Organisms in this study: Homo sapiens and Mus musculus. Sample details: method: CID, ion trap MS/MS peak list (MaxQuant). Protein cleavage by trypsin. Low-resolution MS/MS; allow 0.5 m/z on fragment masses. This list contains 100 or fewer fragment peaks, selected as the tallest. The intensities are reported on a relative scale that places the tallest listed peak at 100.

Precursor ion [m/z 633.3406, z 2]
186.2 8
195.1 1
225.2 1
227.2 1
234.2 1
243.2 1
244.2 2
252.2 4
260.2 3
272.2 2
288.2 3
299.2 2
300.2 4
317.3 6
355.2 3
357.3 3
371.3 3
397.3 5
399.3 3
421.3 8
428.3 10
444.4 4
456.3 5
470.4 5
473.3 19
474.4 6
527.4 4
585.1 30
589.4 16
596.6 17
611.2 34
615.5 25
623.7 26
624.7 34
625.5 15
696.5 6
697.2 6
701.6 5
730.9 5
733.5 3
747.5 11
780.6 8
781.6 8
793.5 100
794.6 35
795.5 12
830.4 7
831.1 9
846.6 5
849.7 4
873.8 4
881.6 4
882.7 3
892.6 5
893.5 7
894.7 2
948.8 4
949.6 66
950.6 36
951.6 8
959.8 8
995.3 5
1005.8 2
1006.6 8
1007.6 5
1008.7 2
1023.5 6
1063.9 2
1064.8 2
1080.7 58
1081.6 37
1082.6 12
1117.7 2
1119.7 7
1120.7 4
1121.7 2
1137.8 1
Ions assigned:
y2 +IK: 260.2
y5 +YC[+57.0215]I: 696.5
y6 +P: 793.5
y6^2: 397.3
y7 +V: 892.6
y8 +G: 949.6
y9 +M: 1080.7
b1 +[+57.0215]-K: 186.2
b2 +M: 317.3
b4 +GV: 473.3
b6 +PY: 733.5
b7 +C[+57.0215]: 893.5
b8 +I: 1006.6
b9 +I: 1119.7
y2-NH3: 243.2
b2-H2O: 299.2
b2-NH3: 300.2
b3-NH3: 357.3
b4-NH3: 456.3
p-H2O^2: 624.7
b4+i: 474.4
y6+i: 794.6
b7+i: 894.7
y8+i: 950.6
b8+i: 1007.6
y9+i: 1081.6
b9+i: 1120.7
Assignment: [+57.0215]-KMGVPYC[+57.0215]IIK
Confidence: uncertain, 55%
Lower-ranked matches: K[+57.0215]MGVPYC[+57.0215]IIK (outside chance, 35%)
The peaks do not settle the modification site.